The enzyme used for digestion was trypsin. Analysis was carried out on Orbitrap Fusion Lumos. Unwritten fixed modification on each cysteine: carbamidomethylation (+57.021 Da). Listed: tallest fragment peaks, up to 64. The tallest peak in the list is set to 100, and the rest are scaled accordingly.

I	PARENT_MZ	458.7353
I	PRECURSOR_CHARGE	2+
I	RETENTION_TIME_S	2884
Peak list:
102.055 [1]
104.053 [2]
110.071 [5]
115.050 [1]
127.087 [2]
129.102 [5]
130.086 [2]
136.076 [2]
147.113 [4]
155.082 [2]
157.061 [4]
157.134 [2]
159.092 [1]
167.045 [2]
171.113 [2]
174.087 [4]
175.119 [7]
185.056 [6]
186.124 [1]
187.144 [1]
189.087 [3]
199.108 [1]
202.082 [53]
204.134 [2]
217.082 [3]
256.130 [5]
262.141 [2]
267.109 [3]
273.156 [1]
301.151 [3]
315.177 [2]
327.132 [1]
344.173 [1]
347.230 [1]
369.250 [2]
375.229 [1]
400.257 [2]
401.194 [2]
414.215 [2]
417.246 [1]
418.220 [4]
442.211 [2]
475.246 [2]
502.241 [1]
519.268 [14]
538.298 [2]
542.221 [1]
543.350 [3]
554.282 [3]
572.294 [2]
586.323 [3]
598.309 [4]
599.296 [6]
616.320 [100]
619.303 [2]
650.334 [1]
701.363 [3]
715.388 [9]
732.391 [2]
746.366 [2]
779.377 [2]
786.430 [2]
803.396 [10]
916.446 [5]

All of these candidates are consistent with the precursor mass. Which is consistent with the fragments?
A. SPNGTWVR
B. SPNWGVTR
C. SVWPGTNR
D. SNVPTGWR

D, which is SNVPTGWR. Matching the b and y ions to the spectrum gives 2 for A, 3 for B, 1 for C and 7 for D.

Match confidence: 99%
Marked peaks:
  616.32 y5
  202.08 b2
  519.27 y4
  715.39 y6
  175.12 y1
  599.30 y5-NH3
  185.06 b2-NH3
  256.13 internal PTG
  174.09 a2
  598.31 y5-H2O
  418.22 y3
  301.15 b3
  171.11 internal PT-CO
  401.19 y3-NH3
  442.21 internal PTGW
  502.24 y4-NH3
  199.11 internal PT
  344.17 y2-NH3
  159.09 imm. W
  273.16 a3